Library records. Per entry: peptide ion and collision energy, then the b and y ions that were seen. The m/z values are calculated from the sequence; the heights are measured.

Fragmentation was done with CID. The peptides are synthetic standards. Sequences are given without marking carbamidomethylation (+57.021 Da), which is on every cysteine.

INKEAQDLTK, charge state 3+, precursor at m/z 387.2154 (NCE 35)
228.134	0.030 b2
248.160	0.020 y2
342.687	0.020 b6^2
361.245	0.040 y3
400.201	0.020 b7^2
466.756	0.190 y8^2
476.271	0.090 y4
507.267	0.020 b9^2
523.777	1.000 y9^2
604.330	0.010 y5
675.367	0.010 y6
804.410	0.020 y7

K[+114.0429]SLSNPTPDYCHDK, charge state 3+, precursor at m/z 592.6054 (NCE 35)
262.140	0.010 y2
330.177	0.030 b2
361.650	0.050 y5^2
371.198	0.060 b6^2
399.199	0.470 y3
421.722	0.330 b7^2
443.261	0.040 b3
467.690	0.450 y7^2
518.214	0.020 y8^2
530.293	0.040 b4
559.229	0.020 y4
566.740	0.080 y9^2
609.293	0.040 b10^2
623.761	0.020 y10^2
644.336	0.380 b5
667.278	0.040 y11^2
722.293	0.050 y5
723.820	0.090 y12^2
741.389	0.010 b6
757.838	0.020 b12^2
767.336	0.030 y13^2
815.352	0.030 b13^2
837.320	0.030 y6
842.437	0.160 b7
934.372	1.000 y7
1035.420	0.010 y8

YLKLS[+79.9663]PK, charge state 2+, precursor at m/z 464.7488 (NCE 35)
147.113	0.070 y1
244.166	0.550 y2
262.628	0.020 y4^2
277.155	0.250 b2
326.675	0.080 y5^2
343.170	0.030 b5^2
383.217	0.070 y6^2
391.696	0.030 b6^2
405.250	0.080 b3
411.164	0.190 y3
518.334	0.100 b4
524.248	0.230 y4
652.343	1.000 y5
685.332	0.140 b5
765.427	0.100 y6
782.385	0.030 b6

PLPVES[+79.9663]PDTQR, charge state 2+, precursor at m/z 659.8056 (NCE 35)
211.144	0.040 b2
404.225	0.060 y3
407.265	0.020 b4
506.211	0.290 y8^2
519.252	0.010 y4
536.308	0.060 b5
554.737	1.000 y9^2
611.279	0.480 y10^2
616.305	0.150 y5
783.303	0.090 y6
912.346	0.020 y7
915.386	0.020 b8
1011.414	0.030 y8
1108.467	0.170 y9

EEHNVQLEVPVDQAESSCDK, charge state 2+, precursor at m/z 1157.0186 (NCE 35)
509.202	0.020 y4
510.194	0.020 b4
596.234	0.050 y5
609.263	0.060 b5
725.277	0.040 y6
737.321	0.050 b6
796.314	0.040 y7
850.405	0.070 b7
924.373	0.140 y8
979.448	0.150 b8
1027.976	0.190 y18^2
1039.400	0.080 y9
1078.516	0.490 b9
1083.966	0.020 b19^2
1092.497	0.040 y19^2
1138.468	0.070 y10
1235.521	1.000 y11
1274.638	0.030 b11
1334.589	0.240 y12
1389.664	0.090 b12
1463.632	0.150 y13
1517.723	0.020 b13
1576.716	0.130 y14
1588.760	0.020 b14
1704.775	0.080 y15
1717.803	0.030 b15
1803.843	0.040 y16
1804.835	0.030 b16
1917.886	0.030 y17

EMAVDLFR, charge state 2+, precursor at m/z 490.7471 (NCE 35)
175.119	0.050 y1
261.090	0.030 b2
322.187	0.270 y2
332.127	0.010 b3
360.706	0.060 y6^2
431.196	0.020 b4
435.271	0.130 y3
550.298	1.000 y4
649.367	0.110 y5
720.404	0.120 y6

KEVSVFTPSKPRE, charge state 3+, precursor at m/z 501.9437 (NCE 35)
258.145	0.020 b2
308.674	0.020 y5^2
357.213	0.380 b3
396.219	0.050 b7^2
401.214	0.120 y3
407.725	0.100 y7^2
481.259	0.160 y8^2
529.309	0.040 y4
530.793	0.040 y9^2
543.314	0.070 b5
574.309	0.230 y10^2
616.341	0.090 y5
623.843	0.360 y11^2
678.885	0.140 b12^2
688.364	1.000 y12^2
690.382	0.130 b6
713.394	0.400 y6
791.430	0.080 b7
814.442	0.050 y7
961.510	0.030 y8

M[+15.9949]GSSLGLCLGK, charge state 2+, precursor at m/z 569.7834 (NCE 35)
204.134	0.120 y2
205.064	0.250 b2
292.096	0.090 b3
317.218	0.110 y3
379.128	0.040 b4
467.755	0.020 y9^2
477.249	0.490 y4
492.212	0.150 b5
496.266	0.010 y10^2
549.234	0.030 b6
590.333	0.120 y5
647.354	1.000 y6
662.318	0.090 b7
760.439	0.250 y7
822.348	0.050 b8
847.471	0.500 y8
934.503	0.160 y9
935.432	0.190 b9
991.524	0.080 y10
992.454	0.070 b10

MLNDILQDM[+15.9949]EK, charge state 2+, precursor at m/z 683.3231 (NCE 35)
245.132	0.080 b2
276.155	0.020 y2
359.175	0.070 b3
423.191	0.110 y3
474.202	0.260 b4
504.239	0.010 y8^2
538.218	0.440 y4
561.261	0.210 y9^2
587.286	0.360 b5
617.803	0.130 y10^2
666.276	0.760 y5
700.370	0.130 b6
779.360	1.000 y6
828.428	0.150 b7
892.444	0.260 y7
943.455	0.110 b8
1007.471	0.240 y8
1090.491	0.040 b9
1121.514	0.440 y9
1219.533	0.060 b10
1234.598	0.020 y10

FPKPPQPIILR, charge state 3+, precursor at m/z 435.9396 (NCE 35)
245.128	0.030 b2
284.168	0.010 b5^2
288.203	0.020 y2
306.216	0.550 y5^2
348.197	1.000 b6^2
396.724	0.060 b7^2
401.287	0.130 y3
453.266	0.090 b8^2
467.298	0.050 y8^2
509.808	0.020 b9^2
514.371	0.040 y4
531.345	0.190 y9^2
567.329	0.010 b5
579.872	0.310 y10^2
611.424	0.980 y5
695.388	0.210 b6

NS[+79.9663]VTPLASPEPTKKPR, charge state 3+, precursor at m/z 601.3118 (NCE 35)
264.684	0.040 y4^2
272.172	0.050 y2
282.049	0.040 b2
363.735	0.040 y6^2
381.117	0.020 b3
400.267	0.010 y3
476.782	0.100 y8^2
482.165	0.080 b4
520.298	0.310 y9^2
528.362	0.030 y4
555.817	0.080 y10^2
579.217	0.030 b5
612.359	0.020 y11^2
660.885	1.000 y12^2
692.302	0.020 b6
701.834	0.020 b13^2
711.409	0.550 y13^2
726.462	0.030 y6
760.943	0.150 y14^2
763.339	0.030 b7
844.443	0.040 y15^2
850.371	0.020 b8
952.557	0.010 y8